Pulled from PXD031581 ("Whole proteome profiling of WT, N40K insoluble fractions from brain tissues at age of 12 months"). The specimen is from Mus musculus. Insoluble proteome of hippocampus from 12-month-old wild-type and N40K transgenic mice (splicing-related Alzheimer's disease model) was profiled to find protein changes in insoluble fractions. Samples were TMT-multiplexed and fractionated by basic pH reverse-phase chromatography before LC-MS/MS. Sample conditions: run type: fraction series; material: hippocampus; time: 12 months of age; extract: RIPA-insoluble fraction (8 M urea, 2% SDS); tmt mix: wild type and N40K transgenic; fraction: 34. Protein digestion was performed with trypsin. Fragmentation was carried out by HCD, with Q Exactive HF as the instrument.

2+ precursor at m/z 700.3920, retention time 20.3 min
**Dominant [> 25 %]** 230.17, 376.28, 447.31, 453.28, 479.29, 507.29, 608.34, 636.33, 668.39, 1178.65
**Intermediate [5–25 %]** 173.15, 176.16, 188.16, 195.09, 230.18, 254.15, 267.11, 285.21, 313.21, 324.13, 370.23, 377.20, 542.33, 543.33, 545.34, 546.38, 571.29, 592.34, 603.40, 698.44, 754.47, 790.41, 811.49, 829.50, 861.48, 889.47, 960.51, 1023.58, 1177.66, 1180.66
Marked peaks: 376.28 is y(1), 447.31 is y(2), 546.38 is y(3), 603.40 is y(4), 829.50 is y(6), 1023.58 is y(8), 377.20 is b(1), 571.29 is b(3), 811.49 is y(6)-H2O, 370.23 is b(2)-CH4SO, 507.29 is b(3)-CH4SO, 636.33 is b(4)-CH4SO, 790.41 is b(6)-CH4SO, 889.47 is b(7)-CH4SO, 960.51 is b(8)-CH4SO, 668.39 is precursor-CH4SO^2, 254.15 is internal PGV, 324.13 is internal GHE, 230.17 is intact tag
Peptide call: (tmt)-M(ox)GHEPGVAK(tmt) (confidence 99%)
Elemental formula: C55[13C]8H104N14[15N]2O17S | Theoretical neutral mass: 1398.7695 Da | Mass error: -0.0 ppm | Explained intensity: 62% | Cleavages seen: 6 of 8 | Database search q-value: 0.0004 | Order not fixed by the main ion series: G2-H3, E4-P5